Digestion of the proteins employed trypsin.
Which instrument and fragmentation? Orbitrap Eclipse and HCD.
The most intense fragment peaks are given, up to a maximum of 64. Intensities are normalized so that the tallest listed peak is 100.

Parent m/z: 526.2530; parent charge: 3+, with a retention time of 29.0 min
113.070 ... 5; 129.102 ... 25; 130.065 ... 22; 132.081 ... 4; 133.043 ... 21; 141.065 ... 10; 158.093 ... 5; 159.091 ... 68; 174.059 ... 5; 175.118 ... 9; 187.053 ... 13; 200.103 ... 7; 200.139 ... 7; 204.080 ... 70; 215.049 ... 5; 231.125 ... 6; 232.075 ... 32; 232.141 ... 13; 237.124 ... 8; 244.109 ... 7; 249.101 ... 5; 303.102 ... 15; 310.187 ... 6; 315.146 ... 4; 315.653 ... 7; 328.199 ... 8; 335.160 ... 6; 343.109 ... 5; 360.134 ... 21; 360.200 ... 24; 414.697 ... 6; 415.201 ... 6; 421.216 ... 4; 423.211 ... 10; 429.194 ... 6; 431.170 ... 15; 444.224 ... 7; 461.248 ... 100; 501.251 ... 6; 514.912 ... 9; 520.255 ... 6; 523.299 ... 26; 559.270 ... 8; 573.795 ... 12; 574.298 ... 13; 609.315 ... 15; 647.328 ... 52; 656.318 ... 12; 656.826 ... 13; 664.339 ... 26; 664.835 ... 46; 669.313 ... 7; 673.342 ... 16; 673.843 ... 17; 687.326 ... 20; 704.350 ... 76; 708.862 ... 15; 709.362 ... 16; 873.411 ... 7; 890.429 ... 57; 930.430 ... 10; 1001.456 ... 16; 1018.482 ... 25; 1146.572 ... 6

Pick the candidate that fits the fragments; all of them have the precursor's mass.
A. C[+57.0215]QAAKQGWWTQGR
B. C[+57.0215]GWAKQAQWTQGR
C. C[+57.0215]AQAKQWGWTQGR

C; C[+57.0215]AQAKQWGWTQGR.

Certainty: 99%
Fragment annotation: a1 (133.043) | y1-NH3 (158.093) | immonium W (159.091) | y1 (175.118) | int AQ (200.103) | int AK (200.139) | a2 (204.080) | y4 2+ (231.125) | b2 (232.075) | y2 (232.141) | int WG (244.109) | int QW (315.146) | y5-NH3 2+ (315.653) | int QAK (328.199) | b6-H2O 2+ (335.160) | b3-NH3 (343.109) | b3 (360.134) | y3 (360.200) | b4 (431.170) | y4-NH3 (444.224) | y4 (461.248) | parent-H2O 3+ (520.255) | b5 (559.270) | y9 2+ (573.795) | y9 2+ isotope (574.298) | y10 2+ (609.315) | y5 (647.328) | y11-H2O 2+ (664.339) | y11-NH3 2+ (664.835) | b6-H2O (669.313) | y11 2+ (673.342) | y11 2+ isotope (673.843) | b6 (687.326) | y6 (704.350) | y12 2+ (708.862) | y12 2+ isotope (709.362) | b7 (873.411) | y7 (890.429) | b8 (930.430) | y8-NH3 (1001.456) | y8 (1018.482) | y9 (1146.572)